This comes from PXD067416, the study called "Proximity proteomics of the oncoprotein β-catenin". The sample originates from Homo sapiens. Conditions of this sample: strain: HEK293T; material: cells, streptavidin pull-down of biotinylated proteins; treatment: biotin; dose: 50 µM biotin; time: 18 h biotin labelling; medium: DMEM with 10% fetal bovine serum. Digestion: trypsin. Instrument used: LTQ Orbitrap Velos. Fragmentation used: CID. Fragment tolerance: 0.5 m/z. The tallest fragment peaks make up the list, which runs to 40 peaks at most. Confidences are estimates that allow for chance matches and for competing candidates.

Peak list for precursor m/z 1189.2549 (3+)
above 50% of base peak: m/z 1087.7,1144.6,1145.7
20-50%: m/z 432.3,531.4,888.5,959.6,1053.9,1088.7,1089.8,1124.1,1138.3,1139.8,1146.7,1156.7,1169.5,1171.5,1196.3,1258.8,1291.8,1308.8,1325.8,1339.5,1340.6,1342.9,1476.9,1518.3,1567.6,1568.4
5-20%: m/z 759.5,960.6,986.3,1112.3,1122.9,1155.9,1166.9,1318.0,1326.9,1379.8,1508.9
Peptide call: ASGATILSTLANLEGEETFEAAMLGQ[Deamidated]AEEVVQER
How sure: 0.45
Not ruled out: ASGATILSTLAN[Deamidated]LEGEETFEAAMLGQAEEVVQER (confidence 0.15); ASGATILSTLANLEGEETFEAAMLGQAEEVVQER via the M+1 peak (confidence 0.15); something unlisted (confidence 0.25)
Peak assignments (top candidate): 1145.7 is y10, 1518.3 is b30++, 1258.8 is y11, 888.5 is y7, 1088.7 is y9, 1342.9 is b14, 531.4 is y4, 1146.7 is y10 13C, 1053.9 is b21++, 959.6 is y8, 432.3 is y3, 1476.9 is y27++, 1325.8 is b14-NH3, 1089.8 is y9 13C, 1326.9 is b14-NH3 13C, 759.5 is y6, 960.6 is y8 13C